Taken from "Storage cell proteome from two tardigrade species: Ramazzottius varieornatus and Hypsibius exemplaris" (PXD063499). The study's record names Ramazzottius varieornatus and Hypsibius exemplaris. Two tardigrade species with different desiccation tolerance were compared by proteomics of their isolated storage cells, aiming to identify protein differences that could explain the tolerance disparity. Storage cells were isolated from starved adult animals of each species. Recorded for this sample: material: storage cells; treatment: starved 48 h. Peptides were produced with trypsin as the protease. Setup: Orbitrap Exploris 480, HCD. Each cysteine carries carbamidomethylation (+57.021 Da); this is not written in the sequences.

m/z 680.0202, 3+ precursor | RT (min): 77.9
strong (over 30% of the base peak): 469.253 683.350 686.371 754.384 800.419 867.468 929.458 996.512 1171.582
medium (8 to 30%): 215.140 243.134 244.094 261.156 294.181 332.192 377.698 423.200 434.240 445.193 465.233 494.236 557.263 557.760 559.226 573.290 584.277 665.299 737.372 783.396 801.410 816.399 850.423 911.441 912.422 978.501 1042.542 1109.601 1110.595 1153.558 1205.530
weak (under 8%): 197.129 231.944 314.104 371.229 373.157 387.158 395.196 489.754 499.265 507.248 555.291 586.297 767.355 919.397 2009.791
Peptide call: KLESDINELEIAVDHANK
Conf.: very high
Molecular formula: C87H144N24O32
Precursor error: +0.5 ppm
Cleavages seen: 13 of 17
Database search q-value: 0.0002
Organism: Ramazzottius varieornatus
Order not shown by the fragments: K1-E3, S4-D5, N17-K18
Peak identities:
261.156 → y2
332.192 → y3
469.253 → y4
584.277 → y5
683.350 → y6
754.384 → y7
377.698 → y7++
867.468 → y8
434.240 → y8++
996.512 → y9
1109.601 → y10
371.229 → b3
573.290 → b5
686.371 → b6
800.419 → b7
929.458 → b8
465.233 → b8++
1042.542 → b9
1171.582 → b10
586.297 → b10++
978.501 → y9-H2O
489.754 → y9-H2O++
783.396 → b7-NH3
911.441 → b8-H2O
912.422 → b8-NH3
1153.558 → b10-H2O
215.140 → int. LE-CO
243.134 → int. LE
244.094 → int. NE
423.200 → int. AVDH
445.193 → int. LESD
1110.595 → y10 iso1